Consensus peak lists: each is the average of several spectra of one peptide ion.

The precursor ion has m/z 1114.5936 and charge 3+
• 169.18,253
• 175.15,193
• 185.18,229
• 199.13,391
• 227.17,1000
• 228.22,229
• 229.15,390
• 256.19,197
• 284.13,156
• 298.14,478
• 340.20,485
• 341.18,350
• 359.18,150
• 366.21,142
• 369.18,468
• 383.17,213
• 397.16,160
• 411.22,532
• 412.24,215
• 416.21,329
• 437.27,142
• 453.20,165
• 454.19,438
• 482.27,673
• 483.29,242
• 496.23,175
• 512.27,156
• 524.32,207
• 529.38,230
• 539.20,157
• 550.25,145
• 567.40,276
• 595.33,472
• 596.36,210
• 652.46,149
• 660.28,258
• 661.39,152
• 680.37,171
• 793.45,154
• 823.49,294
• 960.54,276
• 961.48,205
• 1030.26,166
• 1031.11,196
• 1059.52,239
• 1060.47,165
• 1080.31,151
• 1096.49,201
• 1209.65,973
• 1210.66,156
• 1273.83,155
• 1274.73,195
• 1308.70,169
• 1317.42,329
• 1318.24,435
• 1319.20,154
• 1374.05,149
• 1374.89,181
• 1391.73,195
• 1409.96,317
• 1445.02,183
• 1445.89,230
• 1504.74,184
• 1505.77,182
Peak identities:
ion	m/z
y1	175.15
y3	359.18
y4	416.21
y5	529.38
y6	660.28
y7	823.49
y8	960.54
y9	1059.52
y11 2+	652.46
y13	1504.74
y19 2+	1080.31
y22 2+	1209.65
y24 2+	1317.42
y25 2+	1374.05
y26 2+	1409.96
b2	227.17
b3	340.20
b4	453.20
b5	524.32
b6	595.33
b6 2+	298.14
y5-NH3	512.27
y24-H2O 2+	1308.70
a2	199.13
a6	567.40
b6 13C	596.36
y8 13C	961.48
y9 13C	1060.47
y13 13C	1505.77
Peptide matches:
1) ILLLAALSEGTTVVDN(+0.98)LLNSEDVHYMLGALR - 65%
2) ILLLAALSEGTTVVDNLLN(+0.98)SEDVHYMLGALR - 30%
Positional isomers that this scan does not fully resolve.

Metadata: organism=Zea mays. Fragmentation by HCD. Low-resolution MS/MS; allow 0.5 m/z on fragment masses.